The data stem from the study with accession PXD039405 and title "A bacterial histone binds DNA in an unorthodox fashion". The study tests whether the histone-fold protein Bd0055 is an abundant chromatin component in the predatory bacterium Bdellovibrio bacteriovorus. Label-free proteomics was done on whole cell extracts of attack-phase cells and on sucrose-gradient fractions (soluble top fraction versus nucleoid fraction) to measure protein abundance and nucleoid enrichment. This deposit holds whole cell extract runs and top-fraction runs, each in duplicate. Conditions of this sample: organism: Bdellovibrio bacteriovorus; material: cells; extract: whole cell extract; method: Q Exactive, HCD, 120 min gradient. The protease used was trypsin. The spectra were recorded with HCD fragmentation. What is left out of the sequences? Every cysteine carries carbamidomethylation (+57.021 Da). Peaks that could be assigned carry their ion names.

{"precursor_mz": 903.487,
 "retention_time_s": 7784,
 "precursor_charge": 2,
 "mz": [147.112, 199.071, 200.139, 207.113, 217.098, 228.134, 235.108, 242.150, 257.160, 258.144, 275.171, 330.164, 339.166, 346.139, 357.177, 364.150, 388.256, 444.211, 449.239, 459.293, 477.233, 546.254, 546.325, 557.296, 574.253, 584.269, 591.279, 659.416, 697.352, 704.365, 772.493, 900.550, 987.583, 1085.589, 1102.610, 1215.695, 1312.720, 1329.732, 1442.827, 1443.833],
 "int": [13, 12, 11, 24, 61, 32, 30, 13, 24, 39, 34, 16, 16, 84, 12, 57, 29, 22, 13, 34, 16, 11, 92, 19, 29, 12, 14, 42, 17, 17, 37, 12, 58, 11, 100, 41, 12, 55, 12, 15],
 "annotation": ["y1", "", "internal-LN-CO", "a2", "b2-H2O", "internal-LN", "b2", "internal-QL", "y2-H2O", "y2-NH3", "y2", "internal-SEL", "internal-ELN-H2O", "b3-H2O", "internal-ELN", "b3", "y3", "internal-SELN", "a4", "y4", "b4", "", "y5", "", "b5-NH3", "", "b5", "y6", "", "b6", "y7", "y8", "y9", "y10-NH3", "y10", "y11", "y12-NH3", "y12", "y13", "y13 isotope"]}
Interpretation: FSELNLDSQLLSAIQK
Probability: 0.99
Elemental formula: C80H132N20O27; Protein: ATP-dependent RNA helicase (B9G79_02180, A0A1Z3N4Q4); Residues: 3-18; Organism: Bdellovibrio bacteriovorus